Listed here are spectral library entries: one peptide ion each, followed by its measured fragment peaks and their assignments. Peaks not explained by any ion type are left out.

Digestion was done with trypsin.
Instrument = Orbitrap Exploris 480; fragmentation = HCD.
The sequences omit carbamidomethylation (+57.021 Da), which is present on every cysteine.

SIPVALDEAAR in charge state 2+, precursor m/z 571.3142
143.118	7 <internal VA-CO>
157.133	4 <internal AL-CO>
169.133	60 <internal PV-CO>
171.113	4 <internal VA>
173.128	41 <a2>
175.119	12 <y1>
185.128	4 <internal AL>
197.128	32 <internal PV>
201.123	8 <b2>
268.166	17 <internal PVA>
270.181	4 <a3>
317.193	4 <y3>
446.235	12 <y4>
471.256	25 <y9^2>
561.262	19 <y5>
674.346	23 <y6>
745.383	100 <y7>
844.451	28 <y8>
941.504	39 <y9>
Match probability: 99%